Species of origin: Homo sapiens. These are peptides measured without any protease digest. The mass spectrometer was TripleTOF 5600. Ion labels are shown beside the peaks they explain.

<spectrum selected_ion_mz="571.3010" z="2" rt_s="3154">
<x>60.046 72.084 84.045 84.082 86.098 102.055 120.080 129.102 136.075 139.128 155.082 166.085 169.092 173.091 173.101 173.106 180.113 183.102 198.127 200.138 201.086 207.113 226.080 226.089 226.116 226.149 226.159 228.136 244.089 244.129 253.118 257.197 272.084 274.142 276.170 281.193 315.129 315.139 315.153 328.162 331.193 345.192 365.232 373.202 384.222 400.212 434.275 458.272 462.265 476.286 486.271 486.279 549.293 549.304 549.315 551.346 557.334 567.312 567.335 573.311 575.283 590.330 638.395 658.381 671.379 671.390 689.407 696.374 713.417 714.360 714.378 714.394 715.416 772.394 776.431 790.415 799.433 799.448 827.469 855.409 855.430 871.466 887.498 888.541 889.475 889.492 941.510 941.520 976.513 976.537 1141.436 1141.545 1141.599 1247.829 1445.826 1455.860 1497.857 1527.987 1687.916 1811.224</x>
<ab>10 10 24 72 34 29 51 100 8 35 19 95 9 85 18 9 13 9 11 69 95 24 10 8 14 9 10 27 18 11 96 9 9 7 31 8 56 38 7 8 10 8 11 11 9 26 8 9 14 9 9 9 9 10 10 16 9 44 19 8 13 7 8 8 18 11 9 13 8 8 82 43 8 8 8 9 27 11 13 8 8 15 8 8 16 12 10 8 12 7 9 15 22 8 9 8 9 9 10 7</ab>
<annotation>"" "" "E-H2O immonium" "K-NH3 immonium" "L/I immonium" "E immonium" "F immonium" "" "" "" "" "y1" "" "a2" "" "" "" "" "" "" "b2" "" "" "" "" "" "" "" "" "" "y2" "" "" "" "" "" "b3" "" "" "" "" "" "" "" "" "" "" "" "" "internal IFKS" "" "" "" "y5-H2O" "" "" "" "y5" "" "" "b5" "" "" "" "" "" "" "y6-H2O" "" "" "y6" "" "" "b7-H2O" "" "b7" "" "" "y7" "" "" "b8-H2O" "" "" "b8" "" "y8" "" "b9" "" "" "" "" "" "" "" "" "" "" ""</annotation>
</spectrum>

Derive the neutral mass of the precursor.
Mass (neutral) 1140.587 Da, computed as (m/z − 1.00728) × 2.

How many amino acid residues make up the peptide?
10 amino acid residues.

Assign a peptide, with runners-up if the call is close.
AENIFKSVSF
Estimated confidence: 0.99

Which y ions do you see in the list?
y1, y2, y5, y6, y7 and y8.